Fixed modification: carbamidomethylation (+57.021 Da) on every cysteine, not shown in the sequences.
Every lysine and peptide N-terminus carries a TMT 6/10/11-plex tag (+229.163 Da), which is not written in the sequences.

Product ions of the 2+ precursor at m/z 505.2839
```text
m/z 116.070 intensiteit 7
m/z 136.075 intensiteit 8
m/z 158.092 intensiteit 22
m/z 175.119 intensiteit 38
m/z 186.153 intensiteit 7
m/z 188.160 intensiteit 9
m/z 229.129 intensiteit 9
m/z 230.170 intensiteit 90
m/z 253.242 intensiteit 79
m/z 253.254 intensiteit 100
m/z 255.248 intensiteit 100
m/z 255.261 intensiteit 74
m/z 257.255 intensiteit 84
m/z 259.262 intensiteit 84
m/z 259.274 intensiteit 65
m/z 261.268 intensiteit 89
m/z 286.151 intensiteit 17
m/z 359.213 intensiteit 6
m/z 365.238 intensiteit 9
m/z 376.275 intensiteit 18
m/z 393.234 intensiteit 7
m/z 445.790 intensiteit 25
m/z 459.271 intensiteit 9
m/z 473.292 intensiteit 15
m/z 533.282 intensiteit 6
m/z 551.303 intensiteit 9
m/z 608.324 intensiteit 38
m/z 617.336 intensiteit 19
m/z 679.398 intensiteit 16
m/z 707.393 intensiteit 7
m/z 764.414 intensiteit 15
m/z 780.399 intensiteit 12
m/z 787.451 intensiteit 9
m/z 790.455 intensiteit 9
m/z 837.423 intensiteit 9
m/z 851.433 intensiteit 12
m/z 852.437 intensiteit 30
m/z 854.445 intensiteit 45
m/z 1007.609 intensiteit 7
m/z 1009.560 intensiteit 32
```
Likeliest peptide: YGTGVGAR, probability 0.99
Modifications: only the fixed ones | Bonds covered: 6 of 7 | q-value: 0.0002 | Precursor neutral mass: 1008.553 Da | Order taken from the database: G2-T3
Peaks accounted for:
ion	m/z
imm. Y	136.075
y1-NH3	158.092
y1	175.119
y2-NH3	229.129
cleaved tag	230.170
y3-NH3	286.151
a1	365.238
b1	393.234
y5	459.271
b3	551.303
b4	608.324
y7	617.336
a5	679.398
b5	707.393
b6	764.414
prec	1009.560

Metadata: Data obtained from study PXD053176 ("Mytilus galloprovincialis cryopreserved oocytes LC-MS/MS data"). Taxonomy: Mytilus galloprovincialis. Experimental condition: material: oocytes; multiplexed conditions: seawater control, DMSO 1.5 M, ethylene glycol 1.5 M, each cryoprotectant with flash freezing or monitored slow freezing; fraction: 3. The enzyme used for digestion was trypsin. Run on LTQ Orbitrap Elite.